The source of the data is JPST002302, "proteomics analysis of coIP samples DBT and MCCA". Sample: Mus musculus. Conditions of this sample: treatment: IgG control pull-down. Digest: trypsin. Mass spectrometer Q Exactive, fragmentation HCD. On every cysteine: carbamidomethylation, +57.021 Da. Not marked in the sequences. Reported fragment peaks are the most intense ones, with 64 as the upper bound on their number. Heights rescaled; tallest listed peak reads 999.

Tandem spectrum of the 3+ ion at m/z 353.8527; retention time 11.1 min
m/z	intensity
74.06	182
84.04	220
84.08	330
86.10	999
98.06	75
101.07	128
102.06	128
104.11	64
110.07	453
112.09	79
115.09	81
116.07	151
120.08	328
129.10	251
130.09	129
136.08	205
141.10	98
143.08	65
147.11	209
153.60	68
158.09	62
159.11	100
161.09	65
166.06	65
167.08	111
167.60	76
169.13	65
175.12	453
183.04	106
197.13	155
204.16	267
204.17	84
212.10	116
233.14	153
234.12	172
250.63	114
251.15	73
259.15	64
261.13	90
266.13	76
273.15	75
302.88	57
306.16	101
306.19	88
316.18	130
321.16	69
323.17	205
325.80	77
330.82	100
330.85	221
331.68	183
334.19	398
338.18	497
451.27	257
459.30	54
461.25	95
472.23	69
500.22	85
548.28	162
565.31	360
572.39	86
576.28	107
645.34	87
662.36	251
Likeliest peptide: M(+15.99)IHPNLYR
Certainty: 99%
Formula: C47H74N14O12S
Calculated mass: 1058.5331 Da
Explained intensity: 48%
From protein: SEC24 homolog B, COPII coat complex component (Sec24b, Q80ZX0)
Location: 1099-1106
Organism: Mus musculus
Observed mass: 1058.536 Da
Labelled peaks: 86.10 = immonium L/I | 110.07 = immonium H | 112.09 = immonium R-NH3 | 136.08 = immonium Y | 158.09 = y1-NH3 | 175.12 = y1 | 197.13 = b2-CH4SO | 212.10 = PN internal | 251.15 = IH internal | 321.16 = y2-NH3 | 323.17 = y5-NH3++ | 331.68 = y5++ | 334.19 = b3-CH4SO | 338.18 = y2 | 451.27 = y3 | 548.28 = y4-NH3 | 565.31 = y4 | 645.34 = y5-NH3 | 662.36 = y5